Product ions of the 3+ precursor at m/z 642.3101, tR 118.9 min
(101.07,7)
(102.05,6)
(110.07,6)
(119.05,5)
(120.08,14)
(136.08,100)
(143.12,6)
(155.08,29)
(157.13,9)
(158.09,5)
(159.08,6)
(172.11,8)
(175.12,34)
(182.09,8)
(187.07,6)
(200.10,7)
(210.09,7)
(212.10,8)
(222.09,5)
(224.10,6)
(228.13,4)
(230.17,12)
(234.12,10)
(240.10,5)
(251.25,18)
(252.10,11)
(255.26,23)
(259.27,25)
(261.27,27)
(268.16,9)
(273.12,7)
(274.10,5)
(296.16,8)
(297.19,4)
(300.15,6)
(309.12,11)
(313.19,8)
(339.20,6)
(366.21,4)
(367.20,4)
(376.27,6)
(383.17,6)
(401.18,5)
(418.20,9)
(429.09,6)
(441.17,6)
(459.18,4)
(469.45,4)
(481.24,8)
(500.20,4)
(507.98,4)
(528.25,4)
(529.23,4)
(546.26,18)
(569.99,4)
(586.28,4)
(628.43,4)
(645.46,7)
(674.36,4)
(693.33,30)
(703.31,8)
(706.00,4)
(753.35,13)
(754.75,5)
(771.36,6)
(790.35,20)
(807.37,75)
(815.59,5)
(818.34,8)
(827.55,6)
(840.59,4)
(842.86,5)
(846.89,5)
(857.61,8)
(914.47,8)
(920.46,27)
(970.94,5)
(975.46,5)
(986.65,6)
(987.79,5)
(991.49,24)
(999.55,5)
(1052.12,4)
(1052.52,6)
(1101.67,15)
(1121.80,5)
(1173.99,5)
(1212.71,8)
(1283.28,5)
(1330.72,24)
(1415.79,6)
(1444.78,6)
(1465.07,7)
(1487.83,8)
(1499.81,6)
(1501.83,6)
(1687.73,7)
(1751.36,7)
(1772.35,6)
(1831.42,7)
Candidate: QALADSAGGYAINFQQDR
Reliability: 99%
Mods: none | Formula: C82H125N25O29 | Calculated monoisotopic mass: 1923.9075 Da | Precursor error: +0.5 ppm | Explained intensity: 48% | Bond coverage: 11 of 17 | Source protein: Galectin (MGAL_10B009328, A0A8B6G7F6) | Location: 49-66 | Species: Mytilus galloprovincialis | Observed mass: 1923.908 Da | Order taken from the database: Q1-A2, A4-S6, A7-G9, Q16-D17
Explained peaks: y1 (175.12) | y3 (418.20) | y4 (546.26) | y5 (693.33) | y6 (807.37) | y7 (920.46) | y8 (991.49) | b2 (200.10) | b3 (313.19) | b6 (586.28) | b9 (771.36) | y1-17 (158.09) | y2-17 (273.12) | y3-17 (401.18) | y4-18 (528.25) | y4-17 (529.23) | y6-17 (790.35) | b2-18 (182.09) | b3-17 (296.16) | b4-18 (366.21) | b4-17 (367.20) | b5-18 (481.24) | b9-18 (753.35) | a1 (101.07) | a2 (172.11) | internal SA (159.08) | internal AD (187.07) | internal IN (228.13) | internal ADS (274.10) | internal LAD (300.15) | imm. F (120.08) | imm. Y (136.08)

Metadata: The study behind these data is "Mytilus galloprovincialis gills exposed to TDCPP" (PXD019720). In terms of species, the sample is from Mytilus galloprovincialis. Gill proteins extracted in urea/thiourea/CHAPS, pooled (4 gills), acetone-precipitated, reduced, alkylated, trypsin-digested, TMT6plex-labelled, high-pH reversed-phase fractionated (8 fractions); nanoLC-MS/MS on an LTQ Orbitrap Elite. The enzyme used for digestion was trypsin. Recorded on LTQ Orbitrap Elite.